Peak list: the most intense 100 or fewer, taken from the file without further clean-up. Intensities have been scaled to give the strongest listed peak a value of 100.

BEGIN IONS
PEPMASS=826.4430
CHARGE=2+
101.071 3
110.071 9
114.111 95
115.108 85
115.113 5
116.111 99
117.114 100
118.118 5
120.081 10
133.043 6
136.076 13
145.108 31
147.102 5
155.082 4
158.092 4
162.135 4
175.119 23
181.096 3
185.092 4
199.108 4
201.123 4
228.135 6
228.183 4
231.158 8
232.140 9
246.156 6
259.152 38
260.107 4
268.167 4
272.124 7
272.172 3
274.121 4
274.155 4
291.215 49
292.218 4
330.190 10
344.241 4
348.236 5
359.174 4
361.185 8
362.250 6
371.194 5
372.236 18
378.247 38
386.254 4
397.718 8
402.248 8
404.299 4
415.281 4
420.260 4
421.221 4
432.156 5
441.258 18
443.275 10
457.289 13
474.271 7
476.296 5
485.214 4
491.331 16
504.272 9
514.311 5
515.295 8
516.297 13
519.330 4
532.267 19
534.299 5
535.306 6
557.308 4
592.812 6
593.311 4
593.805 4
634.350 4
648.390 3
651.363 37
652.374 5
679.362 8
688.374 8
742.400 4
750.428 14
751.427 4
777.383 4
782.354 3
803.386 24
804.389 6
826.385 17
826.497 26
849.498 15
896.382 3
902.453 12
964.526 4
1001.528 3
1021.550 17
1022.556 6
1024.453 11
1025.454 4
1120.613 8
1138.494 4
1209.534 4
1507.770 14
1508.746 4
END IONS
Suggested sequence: (itraq4)-NLC(cam)VGDVVC(cam)LSK(itraq4)
Assignment confidence: 0.99
Mods: an iTRAQ 4-plex tag on the N-terminus, carbamidomethylation on C3, carbamidomethylation on C9 and an iTRAQ 4-plex tag on K12
Calculated monoisotopic mass: 1650.8677 Da
Mass error: +2.3 ppm
Explained intensity: 65%
Protein's organism: Mus musculus
Order not fixed by the main ion series: none
Identified fragments: 291.215 y1, 378.247 y2, 491.331 y3, 651.363 y4, 750.428 y5, 849.498 y6, 964.526 y7, 1021.550 y8, 1120.613 y9, 259.152 b1, 372.236 b2, 532.267 b3, 803.386 b6, 902.453 b7, 1001.528 b8, 231.158 a1, 344.241 a2, 504.272 a3, 201.123 LS internal, 260.107 C(cam)V internal, 272.124 VGD internal, 274.121 LC(cam) internal, 359.174 VVC(cam) internal, 371.194 VGDV internal, 432.156 C(cam)VGD internal, 133.043 imm. C(cam), 145.108 intact tag, 114.111 tag reporter, 115.108 tag reporter, 115.113 tag reporter, 116.111 tag reporter, 117.114 tag reporter, 118.118 tag reporter isotope, 292.218 y1 isotope, 751.427 y5 isotope, 804.389 b6 isotope, 1022.556 y8 isotope

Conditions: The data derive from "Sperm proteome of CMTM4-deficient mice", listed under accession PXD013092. The sample was sourced from Mus musculus. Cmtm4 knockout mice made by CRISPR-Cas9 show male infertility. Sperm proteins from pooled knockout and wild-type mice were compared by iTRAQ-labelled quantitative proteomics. The sample: material: sperm; itraq mix: Cmtm4 knockout and wild type. Digestion protease: trypsin. Measurements were performed with Q Exactive as the instrument.